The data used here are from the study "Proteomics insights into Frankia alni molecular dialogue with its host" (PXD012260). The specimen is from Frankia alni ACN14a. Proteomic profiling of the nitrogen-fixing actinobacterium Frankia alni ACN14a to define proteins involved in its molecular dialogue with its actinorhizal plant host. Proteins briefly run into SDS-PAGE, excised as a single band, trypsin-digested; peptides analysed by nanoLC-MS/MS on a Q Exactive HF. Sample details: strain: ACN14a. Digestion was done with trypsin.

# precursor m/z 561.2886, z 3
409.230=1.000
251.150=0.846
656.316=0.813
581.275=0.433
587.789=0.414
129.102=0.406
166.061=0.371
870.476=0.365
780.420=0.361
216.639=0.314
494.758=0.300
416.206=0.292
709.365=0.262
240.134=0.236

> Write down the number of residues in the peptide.
16 residues long.

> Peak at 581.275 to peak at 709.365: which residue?
The difference is 128.090, which corresponds to lysine (K), residue mass 128.095.

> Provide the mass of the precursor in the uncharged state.
A neutral mass of 1680.844 Da follows from (m/z − 1.00728) × 3.

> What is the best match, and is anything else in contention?
- VGTLHADHAAKGDHPR | 99%

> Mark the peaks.
409.23 = y3, 581.28 = y5, 709.37 = y6, 780.42 = y7, 494.76 = y9(2+), 587.79 = y11(2+), 656.32 = y12(2+), 416.21 = b8(2+), 240.13 = b3-H2O, 129.10 = a2, 251.15 = int. LH

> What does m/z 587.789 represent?
The peak at m/z 587.789 is the ion y11(2+), which here means the last 11 residues (ADHAAKGDHPR), charge 2+.